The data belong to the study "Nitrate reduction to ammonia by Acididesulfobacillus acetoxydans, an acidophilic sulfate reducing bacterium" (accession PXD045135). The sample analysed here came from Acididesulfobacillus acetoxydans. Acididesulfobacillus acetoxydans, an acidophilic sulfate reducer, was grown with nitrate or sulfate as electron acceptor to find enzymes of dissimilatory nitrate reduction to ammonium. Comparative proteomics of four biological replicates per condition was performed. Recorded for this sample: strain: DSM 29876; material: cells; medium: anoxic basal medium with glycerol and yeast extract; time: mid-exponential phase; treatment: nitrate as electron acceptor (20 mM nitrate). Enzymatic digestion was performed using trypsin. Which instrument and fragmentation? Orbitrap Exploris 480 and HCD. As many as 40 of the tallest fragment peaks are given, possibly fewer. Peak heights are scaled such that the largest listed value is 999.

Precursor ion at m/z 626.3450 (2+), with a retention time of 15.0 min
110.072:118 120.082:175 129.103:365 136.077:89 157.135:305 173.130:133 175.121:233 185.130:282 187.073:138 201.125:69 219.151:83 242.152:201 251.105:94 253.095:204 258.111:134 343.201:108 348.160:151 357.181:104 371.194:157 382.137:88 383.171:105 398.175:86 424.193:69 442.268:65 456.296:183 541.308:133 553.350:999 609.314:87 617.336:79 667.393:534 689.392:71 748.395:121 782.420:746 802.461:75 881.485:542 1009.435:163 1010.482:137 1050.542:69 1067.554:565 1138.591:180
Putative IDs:
1. LAGEVDNPPLAR (99%)
Mods: none
Calculated monoisotopic mass: 1250.6619 Da
Precursor mass error: +10.8 ppm
Intensity explained: 67%
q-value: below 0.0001
Source protein: C-terminal-processing peptidase S41A (DEACI_0225, A0A8S0W684)
Location: 537-548
Organism: Acididesulfobacillus acetoxydans
Annotated peaks: 175.121 = y(1)+ | 456.296 = y(4)+ | 553.350 = y(5)+ | 667.393 = y(6)+ | 782.420 = y(7)+ | 881.485 = y(8)+ | 1067.554 = y(10)+ | 1138.591 = y(11)+ | 185.130 = b(2)+ | 242.152 = b(3)+ | 371.194 = b(4)+ | 157.135 = a(2)+ | 343.201 = a(4)+ | 617.336 = p-H2O++ | 187.073 = internal GE | 258.111 = internal AGE | 357.181 = internal AGEV